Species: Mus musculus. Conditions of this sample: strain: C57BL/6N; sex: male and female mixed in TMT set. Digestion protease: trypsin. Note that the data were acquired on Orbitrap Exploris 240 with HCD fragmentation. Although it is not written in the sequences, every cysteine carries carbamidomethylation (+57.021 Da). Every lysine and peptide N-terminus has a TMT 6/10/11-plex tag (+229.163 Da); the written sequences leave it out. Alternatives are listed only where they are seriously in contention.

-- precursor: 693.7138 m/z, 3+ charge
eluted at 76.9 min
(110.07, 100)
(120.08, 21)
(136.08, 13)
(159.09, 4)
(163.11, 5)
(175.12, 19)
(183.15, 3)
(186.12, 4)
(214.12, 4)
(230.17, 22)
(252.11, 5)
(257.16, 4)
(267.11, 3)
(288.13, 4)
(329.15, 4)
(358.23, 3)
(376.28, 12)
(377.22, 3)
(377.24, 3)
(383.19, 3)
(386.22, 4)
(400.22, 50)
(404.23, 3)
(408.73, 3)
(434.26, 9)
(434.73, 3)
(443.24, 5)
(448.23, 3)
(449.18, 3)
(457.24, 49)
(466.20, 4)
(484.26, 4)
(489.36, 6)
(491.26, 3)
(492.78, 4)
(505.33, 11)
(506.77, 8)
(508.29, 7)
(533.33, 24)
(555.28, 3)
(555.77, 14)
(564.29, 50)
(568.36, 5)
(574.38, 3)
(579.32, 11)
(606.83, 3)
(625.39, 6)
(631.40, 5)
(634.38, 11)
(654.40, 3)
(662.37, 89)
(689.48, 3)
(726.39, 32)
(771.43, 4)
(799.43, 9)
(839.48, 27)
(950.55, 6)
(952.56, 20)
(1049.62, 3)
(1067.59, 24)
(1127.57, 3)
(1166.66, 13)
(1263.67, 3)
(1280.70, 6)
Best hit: FGVEHNVDIIFASFVR [confident, 99%]
Mods: only the fixed ones
Chemical formula: C95[13C]4H148N23[15N]O25
Share of listed intensity explained: 85%
Cleavages seen: 13 of 15
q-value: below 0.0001
From protein: Pyruvate kinase (Pklr, G3X925)
Residues: 274-289
Organism: Mus musculus
Measured neutral mass: 2078.120 Da
Explained peaks:
(110.07, 100) [imm(H)]
(120.08, 21) [imm(F)]
(136.08, 13) [?]
(159.09, 4) [?]
(163.11, 5) [?]
(175.12, 19) [y1]
(183.15, 3) [?]
(186.12, 4) [int NV-CO]
(214.12, 4) [int NV]
(230.17, 22) [cleaved tag]
(252.11, 5) [int HN]
(257.16, 4) [y2-NH3]
(267.11, 3) [int EH]
(288.13, 4) [?]
(329.15, 4) [int NVD]
(358.23, 3) [?]
(376.28, 12) [?]
(377.22, 3) [?]
(377.24, 3) [b1]
(383.19, 3) [?]
(386.22, 4) [?]
(400.22, 50) [b5++]
(404.23, 3) [y3-NH3]
(408.73, 3) [?]
(434.26, 9) [b2]
(434.73, 3) [?]
(443.24, 5) [?]
(448.23, 3) [b6-H2O++]
(449.18, 3) [?]
(457.24, 49) [b6++]
(466.20, 4) [int HNVD]
(484.26, 4) [?]
(489.36, 6) [?]
(491.26, 3) [y4-NH3]
(492.78, 4) [?]
(505.33, 11) [a3]
(506.77, 8) [b7++]
(508.29, 7) [y4]
(533.33, 24) [b3]
(555.28, 3) [b8-H2O++]
(555.77, 14) [b8-NH3++]
(564.29, 50) [b8++]
(568.36, 5) [?]
(574.38, 3) [?]
(579.32, 11) [y5]
(606.83, 3) [?]
(625.39, 6) [?]
(631.40, 5) [?]
(634.38, 11) [a4]
(654.40, 3) [?]
(662.37, 89) [b4]
(689.48, 3) [?]
(726.39, 32) [y6]
(771.43, 4) [a5]
(799.43, 9) [b5]
(839.48, 27) [y7]
(950.55, 6) [?]
(952.56, 20) [y8]
(1049.62, 3) [?]
(1067.59, 24) [y9]
(1127.57, 3) [b8]
(1166.66, 13) [y10]
(1263.67, 3) [y11-NH3]
(1280.70, 6) [y11]